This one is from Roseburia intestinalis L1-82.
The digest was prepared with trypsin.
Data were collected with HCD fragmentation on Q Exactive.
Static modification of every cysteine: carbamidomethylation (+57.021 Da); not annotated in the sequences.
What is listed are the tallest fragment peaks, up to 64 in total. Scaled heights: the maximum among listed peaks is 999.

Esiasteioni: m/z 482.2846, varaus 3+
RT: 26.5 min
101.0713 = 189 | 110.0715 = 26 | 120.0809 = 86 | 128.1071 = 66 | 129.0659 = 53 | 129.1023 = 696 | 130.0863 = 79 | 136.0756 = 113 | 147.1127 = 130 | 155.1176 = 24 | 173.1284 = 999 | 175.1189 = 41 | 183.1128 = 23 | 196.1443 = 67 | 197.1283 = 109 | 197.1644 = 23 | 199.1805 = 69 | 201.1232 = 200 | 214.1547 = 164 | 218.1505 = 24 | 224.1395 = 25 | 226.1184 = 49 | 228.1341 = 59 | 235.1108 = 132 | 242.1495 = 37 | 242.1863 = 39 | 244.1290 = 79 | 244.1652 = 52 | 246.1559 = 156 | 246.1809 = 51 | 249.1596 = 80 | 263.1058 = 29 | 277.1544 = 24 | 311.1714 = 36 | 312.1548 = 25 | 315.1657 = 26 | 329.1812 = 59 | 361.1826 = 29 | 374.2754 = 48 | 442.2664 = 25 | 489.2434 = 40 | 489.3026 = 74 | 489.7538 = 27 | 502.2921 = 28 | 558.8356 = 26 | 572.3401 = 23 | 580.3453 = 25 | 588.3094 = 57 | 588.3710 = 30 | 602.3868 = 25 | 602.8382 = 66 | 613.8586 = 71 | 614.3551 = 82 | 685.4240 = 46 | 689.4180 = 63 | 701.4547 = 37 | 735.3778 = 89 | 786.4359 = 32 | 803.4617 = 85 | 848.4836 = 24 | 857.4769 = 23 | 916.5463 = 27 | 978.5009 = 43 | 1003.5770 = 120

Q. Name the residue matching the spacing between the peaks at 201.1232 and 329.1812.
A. Subtraction gives 128.0580, which matches the residue mass of glutamine (Q) (128.0586).

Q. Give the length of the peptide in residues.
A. The peptide has 13 residues.

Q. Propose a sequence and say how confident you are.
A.
1) TVQISLNSIDKVK (99%)

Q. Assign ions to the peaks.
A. 173.1284: a2, 129.1023: y1-H2O, 201.1232: b2, 101.0713: imm(Q), 214.1547: internal QI-CO, 147.1127: y1, 1003.5770: y9, 803.4617: y7, 614.3551: y11-NH3²⁺, 244.1290: internal DK, 130.0863: y1-NH3, 489.3026: y4, 613.8586: y11-H2O²⁺, 689.4180: y6, 228.1341: internal VQ, 329.1812: b3, 246.1809: y2, 374.2754: y3, 242.1495: internal QI, 311.1714: b3-H2O, 786.4359: y7-NH3, 502.2921: y9²⁺, 916.5463: y8, 558.8356: y10²⁺, 315.1657: internal SLN, 602.3868: y5, 442.2664: b4, 312.1548: b3-NH3, 183.1128: b2-H2O

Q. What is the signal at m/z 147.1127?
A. At m/z 147.1127 the ion is y1, which denotes the last residue (K), charge 1+.

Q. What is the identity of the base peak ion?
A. m/z 173.1284 is due to a2, that is, the first 2 residues (TV), charge 1+, minus CO.

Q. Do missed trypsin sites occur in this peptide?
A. 1 found, after K11.

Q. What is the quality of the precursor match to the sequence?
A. The calculated m/z is 482.2838, so the error is +1.6 ppm.